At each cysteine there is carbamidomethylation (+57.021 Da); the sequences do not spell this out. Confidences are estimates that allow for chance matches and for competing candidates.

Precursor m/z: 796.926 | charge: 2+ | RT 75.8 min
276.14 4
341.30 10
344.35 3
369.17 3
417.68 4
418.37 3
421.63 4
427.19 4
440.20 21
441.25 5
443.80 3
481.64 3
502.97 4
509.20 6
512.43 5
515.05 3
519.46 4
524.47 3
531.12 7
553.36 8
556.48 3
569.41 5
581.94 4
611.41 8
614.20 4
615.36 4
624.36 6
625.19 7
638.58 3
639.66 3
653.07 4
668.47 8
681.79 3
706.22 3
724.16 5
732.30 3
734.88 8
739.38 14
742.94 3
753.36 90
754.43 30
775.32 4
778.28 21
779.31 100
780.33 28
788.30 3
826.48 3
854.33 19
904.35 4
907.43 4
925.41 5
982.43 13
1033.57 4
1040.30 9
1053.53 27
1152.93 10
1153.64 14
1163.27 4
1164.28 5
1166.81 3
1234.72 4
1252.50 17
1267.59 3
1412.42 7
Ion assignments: 341.30: y(2); 440.20: y(3); 553.36: y(4); 668.47: y(5); 982.43: y(8); 1053.53: y(9); 427.19: b(4); 611.41: b(6); 925.41: b(9); 1040.30: b(10); 1153.64: b(11); 1252.50: b(12); 907.43: b(9)-H2O; 1234.72: b(12)-H2O; 512.43: a(5); 826.48: a(8); 739.38: y(6) or b(7); 854.33: y(7) or b(8); 441.25: y(3) isotope
Proposed peptide: VVDLLAQDADIVCR(+6.02)
Posterior probability: 99%
Modifications: a heavy SILAC label on R14
Theoretical neutral mass: 1591.8335 Da
Matched intensity: 31%
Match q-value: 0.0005
Precursor neutral mass: 1591.837 Da
Order not shown by the fragments: V1-L4, Q7-A9, C13-R14

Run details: Source organism: Mus musculus. Sample details: strain: TtT/GF; material: cultured cells; silac mix: vehicle (light) and SB431542 TGFβ receptor I inhibitor (heavy); fraction: fraction 1. Digested with trypsin. For these measurements the instrument was LTQ Orbitrap. Fragment masses are of low resolution, good to about 0.5 m/z.